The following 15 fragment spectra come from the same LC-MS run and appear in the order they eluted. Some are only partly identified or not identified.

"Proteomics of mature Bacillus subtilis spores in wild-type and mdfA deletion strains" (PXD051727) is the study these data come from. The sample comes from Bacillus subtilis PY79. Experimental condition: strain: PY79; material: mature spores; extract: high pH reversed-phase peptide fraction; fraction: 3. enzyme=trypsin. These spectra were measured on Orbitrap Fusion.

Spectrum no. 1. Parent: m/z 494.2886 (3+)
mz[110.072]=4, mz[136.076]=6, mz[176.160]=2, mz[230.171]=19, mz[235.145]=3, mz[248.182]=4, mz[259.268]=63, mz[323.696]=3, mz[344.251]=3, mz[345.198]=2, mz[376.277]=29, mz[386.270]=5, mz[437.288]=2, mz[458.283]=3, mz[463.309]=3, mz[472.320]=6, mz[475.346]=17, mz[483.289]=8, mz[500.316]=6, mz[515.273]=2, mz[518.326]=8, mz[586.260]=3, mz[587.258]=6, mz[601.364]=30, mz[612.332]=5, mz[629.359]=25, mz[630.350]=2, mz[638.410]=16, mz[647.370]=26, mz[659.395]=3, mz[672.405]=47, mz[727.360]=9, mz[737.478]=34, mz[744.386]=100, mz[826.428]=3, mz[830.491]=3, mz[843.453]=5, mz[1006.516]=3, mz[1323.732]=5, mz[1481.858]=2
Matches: {"[TMT6plex]-RNEN[Deamidated]VYVK[TMT6plex]": "99%"}
Modifications: a TMT 6/10/11-plex tag on the N-terminus, deamidation on N4 and a TMT 6/10/11-plex tag on K8
Elemental formula: C60[13C]8H111N15[15N]2O19
Monoisotopic mass: 1479.8451 Da
Observed mass: 1479.844 Da
Peaks accounted for:
y1: 376.277
y2: 475.346
y3: 638.410
y4: 737.478
b1: 386.270
b2: 500.316
b3: 629.359
b4: 744.386
b5: 843.453
b6: 1006.516
b2-NH3: 483.289
b3-NH3: 612.332
b4-NH3: 727.360
b5-NH3: 826.428
a2: 472.320
a3: 601.364
Imm-Y: 136.076
tag ion: 230.171

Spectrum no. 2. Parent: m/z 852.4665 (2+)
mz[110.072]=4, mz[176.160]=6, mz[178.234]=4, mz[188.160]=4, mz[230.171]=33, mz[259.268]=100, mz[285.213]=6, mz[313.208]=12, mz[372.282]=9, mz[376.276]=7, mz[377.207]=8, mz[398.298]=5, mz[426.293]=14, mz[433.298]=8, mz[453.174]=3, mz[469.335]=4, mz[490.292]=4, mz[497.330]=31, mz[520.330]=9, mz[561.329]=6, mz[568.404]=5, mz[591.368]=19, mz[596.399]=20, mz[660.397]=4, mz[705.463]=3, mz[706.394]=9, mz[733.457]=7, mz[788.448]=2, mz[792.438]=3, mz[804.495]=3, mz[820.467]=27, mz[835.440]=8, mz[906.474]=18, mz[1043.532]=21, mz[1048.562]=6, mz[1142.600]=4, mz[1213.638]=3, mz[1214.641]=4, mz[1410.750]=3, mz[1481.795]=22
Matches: {"[TMT6plex]-M[Oxidation]IAVHAEDASGK[TMT6plex] selected as M+1": "99%"}
Modifications: a TMT 6/10/11-plex tag on the N-terminus, oxidation on M1 and a TMT 6/10/11-plex tag on K12
Elemental formula: C67[13C]8H125N17[15N]2O23S
Monoisotopic mass: 1701.9126 Da
Observed mass: 1702.918 Da (M+1 peak)
Peaks accounted for:
y1: 376.276
y2: 433.298
y3: 520.330
y4: 591.368
y5: 706.394
y6: 835.440
y7: 906.474
y8: 1043.532
y9: 1142.600
y10: 1213.638
b1: 377.207
b2: 490.292
b3: 561.329
b4: 660.397
b2-CH4SO: 426.293
b3-CH4SO: 497.330
b4-CH4SO: 596.399
b5-CH4SO: 733.457
b6-CH4SO: 804.495
b8-CH4SO: 1048.562
HAED internal: 453.174
Imm-H: 110.072
tag ion: 230.171
y10 13C: 1214.641

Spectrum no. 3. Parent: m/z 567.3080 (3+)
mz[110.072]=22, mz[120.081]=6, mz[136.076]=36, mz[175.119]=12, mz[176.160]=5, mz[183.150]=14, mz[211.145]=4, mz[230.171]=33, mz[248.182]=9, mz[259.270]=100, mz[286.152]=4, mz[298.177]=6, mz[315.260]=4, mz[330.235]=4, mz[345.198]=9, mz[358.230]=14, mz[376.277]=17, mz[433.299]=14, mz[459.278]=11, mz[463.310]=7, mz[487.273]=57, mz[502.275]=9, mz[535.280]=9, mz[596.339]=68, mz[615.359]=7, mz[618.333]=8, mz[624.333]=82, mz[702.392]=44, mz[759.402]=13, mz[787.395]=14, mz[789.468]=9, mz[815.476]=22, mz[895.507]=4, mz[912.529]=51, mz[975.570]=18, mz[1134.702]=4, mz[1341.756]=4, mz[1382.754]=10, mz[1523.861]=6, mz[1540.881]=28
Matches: {"[TMT6plex]-QEHYPLSLAQQR selected as M+1": "99%"}
Modifications: a TMT 6/10/11-plex tag on the N-terminus
Elemental formula: C72[13C]4H120N21[15N]O22
Monoisotopic mass: 1697.9052 Da
Observed mass: 1698.902 Da (M+1 peak)
Peaks accounted for:
y1: 175.119
y4: 502.275
y5: 615.359
y6: 702.392
y7: 815.476
y8: 912.529
b1: 358.230
b2: 487.273
b3: 624.333
b4: 787.395
y2-NH3: 286.152
y8-NH3: 895.507
a1: 330.235
a2: 459.278
a3: 596.339
a4: 759.402
PL-CO internal: 183.150
PL internal: 211.145
PLS internal: 298.177
Imm-H: 110.072
Imm-Y: 136.076
tag ion: 230.171

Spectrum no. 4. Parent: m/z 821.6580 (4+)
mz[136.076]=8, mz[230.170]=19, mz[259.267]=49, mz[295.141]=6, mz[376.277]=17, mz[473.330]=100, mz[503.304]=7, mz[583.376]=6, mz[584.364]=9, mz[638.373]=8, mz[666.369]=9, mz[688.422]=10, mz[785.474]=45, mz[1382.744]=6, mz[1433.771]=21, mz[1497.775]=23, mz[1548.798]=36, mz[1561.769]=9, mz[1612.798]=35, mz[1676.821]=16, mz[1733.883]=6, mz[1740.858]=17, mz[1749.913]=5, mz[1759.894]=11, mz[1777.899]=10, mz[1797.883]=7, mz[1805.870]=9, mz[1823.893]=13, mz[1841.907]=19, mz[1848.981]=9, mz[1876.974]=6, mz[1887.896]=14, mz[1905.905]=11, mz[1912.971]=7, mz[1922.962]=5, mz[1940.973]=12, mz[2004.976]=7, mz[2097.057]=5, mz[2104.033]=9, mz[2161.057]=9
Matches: {"[TMT6plex]-TATYM[Dioxidation]MK[TMT6plex]EDNQTVYGM[Oxidation]QPSQPK[TMT6plex]": "20%", "[TMT6plex]-TATYMM[Dioxidation]K[TMT6plex]EDNQTVYGM[Oxidation]QPSQPK[TMT6plex]": "15%", "anything else": "65%"}
Observed mass: 3282.603 Da
Peaks accounted for under the best match:
y1: 376.277
y2: 473.330
y4: 688.422
y5: 785.474
b3: 503.304
b4: 666.369
b9: 1561.769
y3-H2O: 583.376
y3-NH3: 584.364
b12-NH3: 1887.896
a4: 638.373
Imm-Y: 136.076
tag ion: 230.170

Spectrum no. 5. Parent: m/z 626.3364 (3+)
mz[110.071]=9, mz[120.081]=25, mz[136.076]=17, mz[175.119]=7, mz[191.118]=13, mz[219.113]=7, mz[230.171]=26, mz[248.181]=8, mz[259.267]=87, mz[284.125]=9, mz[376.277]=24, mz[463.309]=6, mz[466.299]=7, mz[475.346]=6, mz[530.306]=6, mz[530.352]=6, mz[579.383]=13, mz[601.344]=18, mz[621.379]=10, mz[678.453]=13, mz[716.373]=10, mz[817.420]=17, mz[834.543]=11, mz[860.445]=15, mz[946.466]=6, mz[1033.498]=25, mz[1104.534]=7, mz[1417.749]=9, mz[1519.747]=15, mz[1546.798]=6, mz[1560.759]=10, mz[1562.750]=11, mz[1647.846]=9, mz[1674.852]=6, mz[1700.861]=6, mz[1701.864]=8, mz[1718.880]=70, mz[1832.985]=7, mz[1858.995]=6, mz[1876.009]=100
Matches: {"[TMT6plex]-TEGSAIYLTEGQK[TMT6plex] with a sodium ion in place of a proton (+21.982 Da) (unlocalised)": "25%", "[TMT6plex]-DEK[TMT6plex]TQRWDNAR": "5%", "anything else": "70%"}
Observed mass: 1875.987 Da
Peaks accounted for under the best match:
y1: 376.277
y11: 1417.749
y12: 1546.798
Imm-Y: 136.076
tag ion: 230.171

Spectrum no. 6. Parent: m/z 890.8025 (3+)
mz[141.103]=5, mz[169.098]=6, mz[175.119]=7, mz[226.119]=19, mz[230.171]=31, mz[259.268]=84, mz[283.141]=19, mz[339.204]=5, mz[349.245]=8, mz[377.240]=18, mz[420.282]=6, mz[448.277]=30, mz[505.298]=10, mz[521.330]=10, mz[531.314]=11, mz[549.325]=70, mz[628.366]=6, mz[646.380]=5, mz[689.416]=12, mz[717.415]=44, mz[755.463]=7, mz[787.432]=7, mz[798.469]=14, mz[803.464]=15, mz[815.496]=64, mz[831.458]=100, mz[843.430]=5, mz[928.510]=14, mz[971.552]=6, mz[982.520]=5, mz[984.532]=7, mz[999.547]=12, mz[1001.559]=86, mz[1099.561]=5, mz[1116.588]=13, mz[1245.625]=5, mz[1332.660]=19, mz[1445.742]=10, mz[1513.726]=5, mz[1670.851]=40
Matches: {"[TMT6plex]-FATPANPAPQLSEN[Deamidated]GEPGK[TMT6plex]ER selected as M+1": "90%"}
Modifications: a TMT 6/10/11-plex tag on the N-terminus, deamidation on N14 and a TMT 6/10/11-plex tag on K19
Elemental formula: C111[13C]8H187N29[15N]2O38
Monoisotopic mass: 2668.3862 Da
Observed mass: 2669.386 Da (M+1 peak)
Peaks accounted for:
y1: 175.119
y5: 815.496
y7: 1001.559
y8: 1116.588
y9: 1245.625
y10: 1332.660
y11: 1445.742
y13: 1670.851
b1: 377.240
b2: 448.277
b3: 549.325
b4: 646.380
b5: 717.415
b6: 831.458
b7: 928.510
b8: 999.547
y5-NH3: 798.469
y7-NH3: 984.532
y8-NH3: 1099.561
b3-H2O: 531.314
b4-H2O: 628.366
b8-NH3: 982.520
a1: 349.245
a2: 420.282
a3: 521.330
a5: 689.416
a6: 803.464
a8: 971.552
PA-CO internal: 141.103
PA internal: 169.098
PQ internal: 226.119
PAN internal: 283.141
PQL internal: 339.204
tag ion: 230.171

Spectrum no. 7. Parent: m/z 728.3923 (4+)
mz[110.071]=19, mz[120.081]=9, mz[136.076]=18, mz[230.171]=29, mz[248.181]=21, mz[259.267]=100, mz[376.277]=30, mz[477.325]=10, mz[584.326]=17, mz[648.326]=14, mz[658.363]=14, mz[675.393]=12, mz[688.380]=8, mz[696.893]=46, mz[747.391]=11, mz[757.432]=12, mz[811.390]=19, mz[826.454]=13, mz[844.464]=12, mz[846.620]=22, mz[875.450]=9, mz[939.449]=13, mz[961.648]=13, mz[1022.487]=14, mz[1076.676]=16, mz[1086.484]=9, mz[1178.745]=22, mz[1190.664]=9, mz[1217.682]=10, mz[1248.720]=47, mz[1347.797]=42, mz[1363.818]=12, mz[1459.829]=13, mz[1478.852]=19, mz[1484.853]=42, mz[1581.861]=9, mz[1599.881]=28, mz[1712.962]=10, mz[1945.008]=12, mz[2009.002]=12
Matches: {"[TMT6plex]-SGLEK[TMT6plex]EDLQ[Deamidated]M[Oxidation]ESEGIVNVTK[TMT6plex]": "45%", "[TMT6plex]-SGLEK[TMT6plex]EDLQM[Oxidation]ESEGIVN[Deamidated]VTK[TMT6plex]": "25%", "[TMT6plex]-SGLEK[TMT6plex]EDLQM[Oxidation]ESEGIVNVTK[TMT6plex] selected as M+1": "5%", "anything else": "25%"}
Observed mass: 2909.540 Da
Peaks accounted for under the best match:
y1: 376.277
y2: 477.325
b7: 1217.682
b14: 2009.002
tag ion: 230.171

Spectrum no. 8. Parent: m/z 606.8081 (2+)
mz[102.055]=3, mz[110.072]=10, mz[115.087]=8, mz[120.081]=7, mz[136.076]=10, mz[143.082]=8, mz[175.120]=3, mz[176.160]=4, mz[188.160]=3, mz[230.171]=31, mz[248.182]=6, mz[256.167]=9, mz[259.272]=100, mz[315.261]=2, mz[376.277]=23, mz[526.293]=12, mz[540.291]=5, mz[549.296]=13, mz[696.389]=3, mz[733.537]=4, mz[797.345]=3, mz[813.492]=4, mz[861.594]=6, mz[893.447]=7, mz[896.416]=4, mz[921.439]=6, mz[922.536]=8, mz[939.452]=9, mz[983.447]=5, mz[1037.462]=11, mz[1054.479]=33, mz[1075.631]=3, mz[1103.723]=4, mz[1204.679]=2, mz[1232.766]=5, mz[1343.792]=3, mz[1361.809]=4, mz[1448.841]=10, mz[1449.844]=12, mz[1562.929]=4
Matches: {"[TMT6plex]-SVWVNLED with a sodium ion in place of a proton (+21.982 Da); the site is not settled": "40%", "anything else": "60%"}
Observed mass: 1211.602 Da
Peaks accounted for:
y6: 797.345
y7: 896.416
tag ion: 230.171

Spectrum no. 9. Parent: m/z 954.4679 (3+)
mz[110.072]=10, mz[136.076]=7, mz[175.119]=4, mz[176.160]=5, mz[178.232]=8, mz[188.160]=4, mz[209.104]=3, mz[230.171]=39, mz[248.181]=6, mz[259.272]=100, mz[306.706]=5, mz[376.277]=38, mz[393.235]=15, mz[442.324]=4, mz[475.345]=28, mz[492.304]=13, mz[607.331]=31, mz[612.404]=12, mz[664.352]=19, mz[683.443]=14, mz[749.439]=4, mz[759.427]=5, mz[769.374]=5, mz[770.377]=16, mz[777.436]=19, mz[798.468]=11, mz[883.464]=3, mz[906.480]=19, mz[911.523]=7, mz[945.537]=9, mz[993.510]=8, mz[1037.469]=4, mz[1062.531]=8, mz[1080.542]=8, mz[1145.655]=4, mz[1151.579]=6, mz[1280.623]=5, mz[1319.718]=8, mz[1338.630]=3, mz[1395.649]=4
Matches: {"[TMT6plex]-YVN[Deamidated]GLESSAEDM[Oxidation]SSSLFDAHVK[TMT6plex]": "99%"}
Modifications: a TMT 6/10/11-plex tag on the N-terminus, deamidation on N3, oxidation on M12 and a TMT 6/10/11-plex tag on K22
Elemental formula: C118[13C]8H195N27[15N]2O44S
Monoisotopic mass: 2860.3843 Da
Observed mass: 2860.382 Da
Peaks accounted for:
y1: 376.277
y2: 475.345
y3: 612.404
y3(2+): 306.706
y4: 683.443
y5: 798.468
y6: 945.537
y8: 1145.655
y10: 1319.718
b1: 393.235
b2: 492.304
b3: 607.331
b4: 664.352
b5: 777.436
b6: 906.480
b7: 993.510
b8: 1080.542
b9: 1151.579
b10: 1280.623
b11: 1395.649
b5-H2O: 759.427
b8-H2O: 1062.531
a5: 749.439
AH internal: 209.104
Imm-H: 110.072
Imm-Y: 136.076
tag ion: 230.171

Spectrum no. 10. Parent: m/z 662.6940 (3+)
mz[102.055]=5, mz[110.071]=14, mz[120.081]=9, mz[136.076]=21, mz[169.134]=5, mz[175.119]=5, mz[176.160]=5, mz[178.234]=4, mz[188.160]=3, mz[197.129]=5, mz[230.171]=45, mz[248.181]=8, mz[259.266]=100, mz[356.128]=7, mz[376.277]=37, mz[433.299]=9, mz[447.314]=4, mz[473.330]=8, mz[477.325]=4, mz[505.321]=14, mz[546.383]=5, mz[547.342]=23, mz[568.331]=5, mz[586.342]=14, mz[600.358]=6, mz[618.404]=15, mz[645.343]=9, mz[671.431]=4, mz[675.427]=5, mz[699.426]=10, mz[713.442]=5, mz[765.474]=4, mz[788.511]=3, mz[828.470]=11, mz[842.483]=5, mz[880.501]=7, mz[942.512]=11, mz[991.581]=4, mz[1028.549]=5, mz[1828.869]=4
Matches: {"[TMT6plex]-GPTTLENYDFLEK[TMT6plex] selected as M+1": "99%"}
Modifications: a TMT 6/10/11-plex tag on the N-terminus and a TMT 6/10/11-plex tag on K13
Elemental formula: C85[13C]8H143N17[15N]2O28
Monoisotopic mass: 1984.0559 Da
Observed mass: 1985.060 Da (M+1 peak)
Peaks accounted for:
y1: 376.277
y2: 505.321
y3: 618.404
y4: 765.474
y5: 880.501
b4: 586.342
b5: 699.426
b6: 828.470
b7: 942.512
b4-H2O: 568.331
a5: 671.431
Imm-E: 102.055
Imm-F: 120.081
Imm-Y: 136.076
tag ion: 230.171

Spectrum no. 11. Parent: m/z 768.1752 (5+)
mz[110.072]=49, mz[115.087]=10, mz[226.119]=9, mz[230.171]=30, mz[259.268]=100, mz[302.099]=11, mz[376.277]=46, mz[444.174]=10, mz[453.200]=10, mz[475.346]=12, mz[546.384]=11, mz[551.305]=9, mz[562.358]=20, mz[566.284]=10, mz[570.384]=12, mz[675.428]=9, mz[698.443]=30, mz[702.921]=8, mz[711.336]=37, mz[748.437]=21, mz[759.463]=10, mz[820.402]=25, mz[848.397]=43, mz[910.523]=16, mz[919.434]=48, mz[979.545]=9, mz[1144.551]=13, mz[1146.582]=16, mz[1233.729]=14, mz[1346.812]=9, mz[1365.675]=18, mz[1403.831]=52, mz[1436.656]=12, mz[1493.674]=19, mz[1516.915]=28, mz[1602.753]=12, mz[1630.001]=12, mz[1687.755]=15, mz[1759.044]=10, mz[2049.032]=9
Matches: {"[TMT6plex]-GYTC[Carbamidomethyl]HAPQYEGHGVPPEELVHTGPEDWWK[TMT6plex] selected as M+2": "90%"}
Modifications: a TMT 6/10/11-plex tag on the N-terminus, carbamidomethylation on C4 and a TMT 6/10/11-plex tag on K29
Elemental formula: C169[13C]8H250N42[15N]2O50S
Monoisotopic mass: 3833.8302 Da
Observed mass: 3835.840 Da (M+2 peak)
Peaks accounted for:
y1: 376.277
y2: 562.358
y3: 748.437
y7: 1146.582
y15: 2049.032
b3: 551.305
b4: 711.336
b5: 848.397
b6: 919.434
b8: 1144.551
b10: 1436.656
b11: 1493.674
b13: 1687.755
a5: 820.402
PQ internal: 226.119
PPEE internal: 453.200
PPEEL internal: 566.284
Imm-H: 110.072
tag ion: 230.171

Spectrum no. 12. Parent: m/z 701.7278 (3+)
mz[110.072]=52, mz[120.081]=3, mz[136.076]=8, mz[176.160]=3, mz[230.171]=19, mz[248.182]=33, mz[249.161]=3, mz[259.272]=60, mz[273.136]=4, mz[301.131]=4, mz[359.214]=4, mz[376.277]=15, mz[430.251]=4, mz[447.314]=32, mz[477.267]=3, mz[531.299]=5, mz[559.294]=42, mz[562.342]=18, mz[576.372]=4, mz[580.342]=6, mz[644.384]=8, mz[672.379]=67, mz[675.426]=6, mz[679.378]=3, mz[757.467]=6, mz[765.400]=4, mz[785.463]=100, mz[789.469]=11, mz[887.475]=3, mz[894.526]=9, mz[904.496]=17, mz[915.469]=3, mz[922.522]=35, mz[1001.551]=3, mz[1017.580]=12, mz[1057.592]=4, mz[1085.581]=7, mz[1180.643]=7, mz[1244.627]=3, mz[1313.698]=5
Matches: {"[TMT6plex]-EAEILHYIDNLDAK[TMT6plex] selected as M+1": "99%"}
Modifications: a TMT 6/10/11-plex tag on the N-terminus and a TMT 6/10/11-plex tag on K14
Elemental formula: C89[13C]8H154N20[15N]2O29
Monoisotopic mass: 2101.1461 Da
Observed mass: 2102.162 Da (M+1 peak)
Peaks accounted for:
y1: 376.277
y2: 447.314
y3: 562.342
y4: 675.426
y5: 789.469
y6: 904.496
y7: 1017.580
y8: 1180.643
b1: 359.214
b2: 430.251
b3: 559.294
b4: 672.379
b5: 785.463
b6: 922.522
b7: 1085.581
b9: 1313.698
y6-NH3: 887.475
a3: 531.299
a4: 644.384
a5: 757.467
a6: 894.526
a7: 1057.592
HY-CO internal: 273.136
HY internal: 301.131
Imm-H: 110.072
Imm-Y: 136.076
tag ion: 230.171

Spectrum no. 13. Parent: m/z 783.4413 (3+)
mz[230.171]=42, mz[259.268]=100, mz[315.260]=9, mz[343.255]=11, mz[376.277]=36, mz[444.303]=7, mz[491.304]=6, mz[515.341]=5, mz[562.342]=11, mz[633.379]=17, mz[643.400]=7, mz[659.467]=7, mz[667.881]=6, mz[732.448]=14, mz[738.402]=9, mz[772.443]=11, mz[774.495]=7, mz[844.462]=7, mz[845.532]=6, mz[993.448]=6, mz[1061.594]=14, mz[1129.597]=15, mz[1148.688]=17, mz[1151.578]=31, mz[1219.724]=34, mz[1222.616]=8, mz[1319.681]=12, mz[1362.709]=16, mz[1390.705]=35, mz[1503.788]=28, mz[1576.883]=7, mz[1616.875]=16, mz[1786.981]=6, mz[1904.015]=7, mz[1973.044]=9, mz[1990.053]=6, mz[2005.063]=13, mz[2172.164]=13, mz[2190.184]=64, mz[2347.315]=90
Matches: {"[TMT6plex]-LTAQEIEDAPAIIVAADK[TMT6plex] and a sodium ion in place of a proton (+21.982 Da), position not fixed by the fragments": "90%"}
Observed mass: 2347.302 Da
Peaks accounted for:
y1: 376.277
y2: 491.304
y3: 562.342
y4: 633.379
y5: 732.448
y6: 845.532
y11(2+): 667.881
y13: 1576.883
b1: 343.255
b2: 444.303
b3: 515.341
b4: 643.400
b5: 772.443
b8: 1151.578
b9: 1222.616
b10: 1319.681
b11: 1390.705
b12: 1503.788
b13: 1616.875
b15: 1786.981
b17: 1973.044
y14-H2O(2+): 844.462
a1: 315.260
a11: 1362.709
tag ion: 230.171

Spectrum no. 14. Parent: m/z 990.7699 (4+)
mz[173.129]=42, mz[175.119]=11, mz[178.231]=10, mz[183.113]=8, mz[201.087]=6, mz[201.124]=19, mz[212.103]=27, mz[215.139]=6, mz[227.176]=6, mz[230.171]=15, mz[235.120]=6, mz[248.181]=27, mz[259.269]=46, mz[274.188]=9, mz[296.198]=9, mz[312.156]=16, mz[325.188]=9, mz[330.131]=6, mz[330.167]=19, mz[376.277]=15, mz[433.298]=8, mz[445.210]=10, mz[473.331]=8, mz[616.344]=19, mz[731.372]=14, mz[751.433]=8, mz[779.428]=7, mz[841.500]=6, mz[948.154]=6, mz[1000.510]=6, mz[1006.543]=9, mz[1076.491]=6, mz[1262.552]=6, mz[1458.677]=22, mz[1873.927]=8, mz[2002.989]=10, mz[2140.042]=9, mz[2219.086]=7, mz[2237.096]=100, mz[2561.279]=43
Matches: {"[TMT6plex]-TVEAELDTILLSIPNIPHESVPVGETEDDNVEVR selected as M+1": "55%", "anything else": "45%"}
Observed mass: 3959.050 Da (M+1 peak)
Peaks accounted for:
y1: 175.119
y2: 274.188
y5: 616.344
y6: 731.372
y9: 1076.491
y11: 1262.552
y13: 1458.677
tag ion: 230.171

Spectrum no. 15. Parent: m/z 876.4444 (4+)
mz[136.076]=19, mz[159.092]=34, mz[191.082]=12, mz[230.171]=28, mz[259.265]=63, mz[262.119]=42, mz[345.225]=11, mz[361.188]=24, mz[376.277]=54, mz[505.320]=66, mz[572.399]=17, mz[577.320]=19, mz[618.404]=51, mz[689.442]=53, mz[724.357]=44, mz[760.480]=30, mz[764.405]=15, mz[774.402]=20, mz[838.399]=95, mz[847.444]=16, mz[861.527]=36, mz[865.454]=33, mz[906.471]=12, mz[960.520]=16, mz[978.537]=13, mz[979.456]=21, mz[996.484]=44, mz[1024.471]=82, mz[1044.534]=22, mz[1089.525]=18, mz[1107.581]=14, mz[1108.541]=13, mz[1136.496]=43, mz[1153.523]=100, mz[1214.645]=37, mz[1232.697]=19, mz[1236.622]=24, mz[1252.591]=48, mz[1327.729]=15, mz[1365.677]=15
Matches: {"[TMT6plex]-FEAM[Oxidation]NWEVLYVEDGNNIEELTAAIEK[TMT6plex] selected as M+1": "90%"}
Modifications: a TMT 6/10/11-plex tag on the N-terminus, oxidation on M4 and a TMT 6/10/11-plex tag on K26
Elemental formula: C151[13C]8H243N33[15N]2O51S
Monoisotopic mass: 3500.7427 Da
Observed mass: 3501.748 Da (M+1 peak)
Peaks accounted for:
y1: 376.277
y2: 505.320
y3: 618.404
y4: 689.442
y4(2+): 345.225
y5: 760.480
y6: 861.527
y9: 1232.697
b3: 577.320
b4: 724.357
b5: 838.399
b6: 1024.471
b7: 1153.523
b8: 1252.591
b9: 1365.677
b5-CH4SO: 774.402
b7-CH4SO: 1089.525
b7-NH3: 1136.496
a6: 996.484
Imm-Y: 136.076
Imm-W: 159.092
tag ion: 230.171